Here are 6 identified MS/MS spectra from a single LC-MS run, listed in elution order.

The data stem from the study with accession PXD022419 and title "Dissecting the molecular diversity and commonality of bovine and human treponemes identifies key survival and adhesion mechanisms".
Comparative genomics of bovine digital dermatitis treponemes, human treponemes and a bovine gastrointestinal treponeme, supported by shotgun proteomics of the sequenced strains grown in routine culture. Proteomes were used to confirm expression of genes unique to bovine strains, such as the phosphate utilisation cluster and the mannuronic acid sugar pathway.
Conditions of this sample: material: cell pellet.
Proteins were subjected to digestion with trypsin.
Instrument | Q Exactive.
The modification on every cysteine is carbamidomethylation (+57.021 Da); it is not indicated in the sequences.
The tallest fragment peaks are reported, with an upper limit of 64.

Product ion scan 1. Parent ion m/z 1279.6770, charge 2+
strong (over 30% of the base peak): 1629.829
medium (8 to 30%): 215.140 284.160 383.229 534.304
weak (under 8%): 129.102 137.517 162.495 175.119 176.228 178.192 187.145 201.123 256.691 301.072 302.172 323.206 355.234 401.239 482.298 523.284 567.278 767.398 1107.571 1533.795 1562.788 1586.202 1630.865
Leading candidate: TLSVVVDNTPPKAEIETTEPVYR
Match confidence: fairly confident
PTMs: none
Precursor error: +4.6 ppm
Source protein: Ig-like domain-containing protein (TPHV1_120073, A0A0B7GQT3)
Assigned peaks:
534.30: y4
383.23: b4-H2O
284.16: b3-H2O
215.14: b2
187.15: a2
1107.57: y9
302.17: b3
482.30: b5-H2O
523.28: internal-PPKAE
401.24: b4
175.12: y1
323.21: internal-PPK
201.12: internal-LS

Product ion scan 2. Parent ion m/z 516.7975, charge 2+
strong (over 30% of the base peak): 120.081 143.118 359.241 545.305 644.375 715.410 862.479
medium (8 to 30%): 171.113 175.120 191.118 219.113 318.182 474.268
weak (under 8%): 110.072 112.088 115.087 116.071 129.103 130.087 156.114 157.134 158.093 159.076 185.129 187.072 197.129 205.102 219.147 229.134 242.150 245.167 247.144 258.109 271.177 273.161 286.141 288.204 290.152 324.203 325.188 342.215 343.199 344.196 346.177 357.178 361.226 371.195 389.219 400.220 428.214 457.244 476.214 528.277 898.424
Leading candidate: AVFAVADAIR
Match confidence: confident
PTMs: none
Precursor error: +3.9 ppm
Source protein: Knotted carbamoyltransferase YgeW (ygeW, A0A0B7GWW4)
Assigned peaks:
120.08: Imm-F
143.12: a2
644.38: y6
715.41: y7
862.48: y8
545.31: y5
359.24: y3
171.11: b2
175.12: y1
219.11: internal-FA
318.18: b3
191.12: internal-FA-CO
474.27: y4
258.11: internal-ADA
271.18: y2-NH3
389.22: b4
357.18: internal-AVAD
158.09: y1-NH3
286.14: internal-VAD
457.24: y4-NH3
157.13: internal-AI-CO
288.20: y2
342.22: y3-NH3
187.07: internal-AD
242.15: internal-AVA
185.13: internal-AI
371.20: internal-ADAI
247.14: internal-VF
361.23: a4
528.28: y5-NH3
112.09: Imm-R-NH3
159.08: internal-AD-CO

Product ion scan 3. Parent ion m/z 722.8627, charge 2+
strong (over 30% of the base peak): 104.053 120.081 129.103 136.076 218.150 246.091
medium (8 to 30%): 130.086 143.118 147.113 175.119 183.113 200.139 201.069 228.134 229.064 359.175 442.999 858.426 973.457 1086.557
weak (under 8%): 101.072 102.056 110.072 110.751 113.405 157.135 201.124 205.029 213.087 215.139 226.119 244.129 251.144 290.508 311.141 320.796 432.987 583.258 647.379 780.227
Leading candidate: MNIIDKFYSDAK
Match confidence: confident
PTMs: none
Precursor error: +2.8 ppm
Assigned peaks:
246.09: b2
129.10: y1-H2O
104.05: Imm-M
120.08: Imm-F
136.08: Imm-Y
218.15: y2
147.11: y1
200.14: y2-H2O
229.06: b2-NH3
973.46: y8
130.09: y1-NH3
359.18: b3
1086.56: y9
858.43: y7
228.13: internal-NI
244.13: internal-DK
201.12: y2-NH3
311.14: internal-FY

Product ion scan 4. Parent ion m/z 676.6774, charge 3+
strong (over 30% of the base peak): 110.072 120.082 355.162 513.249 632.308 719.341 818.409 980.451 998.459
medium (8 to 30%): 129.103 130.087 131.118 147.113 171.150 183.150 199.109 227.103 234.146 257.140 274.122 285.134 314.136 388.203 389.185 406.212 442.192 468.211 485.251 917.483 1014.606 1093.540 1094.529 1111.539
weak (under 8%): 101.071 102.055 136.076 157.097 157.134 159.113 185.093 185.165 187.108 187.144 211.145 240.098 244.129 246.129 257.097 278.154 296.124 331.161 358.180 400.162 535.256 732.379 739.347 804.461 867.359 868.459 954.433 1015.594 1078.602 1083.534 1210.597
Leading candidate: IDFHPETGTLVVSPEQMK
Match confidence: confident
PTMs: none
Precursor error: +3.4 ppm
Assigned peaks:
632.31: y5
719.34: y6
355.16: internal-PEQ
110.07: Imm-H
818.41: y7
998.46: b9
980.45: b9-H2O
513.25: b4
120.08: Imm-F
1111.54: b10
227.10: internal-PE
485.25: a4
129.10: y1-H2O
389.19: y3-NH3
147.11: y1
1093.54: b10-H2O
388.20: y3-H2O
442.19: internal-SPEQ
917.48: y8
406.21: y3
199.11: internal-PE-CO
130.09: y1-NH3
257.14: internal-FH-CO
314.14: internal-SPE
285.13: internal-FH
187.11: internal-VS
159.11: internal-VS-CO
535.26: y4
739.35: b6
157.10: internal-SP-CO
101.07: Imm-Q
278.15: y2
358.18: b3-H2O
400.16: internal-DFH
296.12: internal-SPE-H2O
185.09: internal-SP
102.06: Imm-E

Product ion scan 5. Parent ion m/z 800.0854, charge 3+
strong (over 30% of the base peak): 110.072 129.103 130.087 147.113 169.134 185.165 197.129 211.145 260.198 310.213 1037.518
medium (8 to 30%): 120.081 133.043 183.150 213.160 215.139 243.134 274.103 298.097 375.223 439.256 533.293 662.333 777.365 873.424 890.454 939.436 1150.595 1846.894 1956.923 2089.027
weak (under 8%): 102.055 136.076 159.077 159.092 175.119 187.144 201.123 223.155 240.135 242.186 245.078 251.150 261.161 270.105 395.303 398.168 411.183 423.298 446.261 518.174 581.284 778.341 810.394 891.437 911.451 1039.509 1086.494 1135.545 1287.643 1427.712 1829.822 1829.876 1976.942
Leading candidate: IPVIETGAGLCHIFIDESADLK
Match confidence: confident
PTMs: only the fixed ones
Precursor error: +3.9 ppm
Source protein: Gamma-glutamyl phosphate reductase (proA, A0A0B7GY54)
Assigned peaks:
169.13: internal-PV-CO
197.13: internal-PV
211.15: b2
260.20: y2
110.07: Imm-H
147.11: y1
310.21: b3
1037.52: y9
129.10: y1-H2O
130.09: y1-NH3
185.17: internal-VI-CO
183.15: a2
1846.89: y17
243.13: internal-IE
1150.60: y10
213.16: internal-VI
2089.03: y19
533.29: y5
120.08: Imm-F
215.14: internal-IE-CO
662.33: y6
777.37: y7
873.42: y16^2+
439.26: internal-PVIE
375.22: y3
133.04: Imm-C(cam)
890.45: y8
274.10: internal-SAD
298.10: internal-CH
1829.88: y17-NH3
270.11: internal-CH-CO
411.18: internal-LCH
261.16: internal-IF
1287.64: y11
251.15: internal-HI
395.30: a4
159.08: internal-TG
102.06: Imm-E
446.26: y4
223.16: internal-HI-CO
242.19: y2-H2O
423.30: b4
245.08: internal-DE

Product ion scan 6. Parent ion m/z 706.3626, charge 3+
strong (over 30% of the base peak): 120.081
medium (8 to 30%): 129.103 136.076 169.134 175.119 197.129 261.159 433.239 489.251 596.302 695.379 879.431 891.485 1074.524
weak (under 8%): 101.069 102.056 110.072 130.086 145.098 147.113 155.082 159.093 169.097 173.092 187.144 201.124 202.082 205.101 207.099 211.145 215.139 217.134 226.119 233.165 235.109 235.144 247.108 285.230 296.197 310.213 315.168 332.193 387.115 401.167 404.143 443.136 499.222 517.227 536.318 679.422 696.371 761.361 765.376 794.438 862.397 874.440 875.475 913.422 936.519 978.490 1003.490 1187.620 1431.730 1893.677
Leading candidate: ITAEEAAPFIAELYNTAHR
Match confidence: fairly confident
PTMs: none
Precursor error: +3.3 ppm
Assigned peaks:
120.08: Imm-F
197.13: b2-H2O
1074.52: y9
175.12: y1
136.08: Imm-Y
261.16: internal-FI
187.14: a2
1003.49: y8
1431.73: y12
1187.62: y10
401.17: internal-AEEA
215.14: b2
874.44: y7
761.36: y6
110.07: Imm-H
102.06: Imm-E
173.09: internal-TA
145.10: internal-TA-CO
169.10: internal-AP
233.17: internal-FI-CO
155.08: internal-TA-H2O
765.38: b8-H2O
Likely interfering peptide: LSNSDISGGVFFPVVYTANK [z=3] - y1 147.11, b2 201.12, y3 332.19, y4 433.24, y5 596.30, y7 794.44, y8 891.49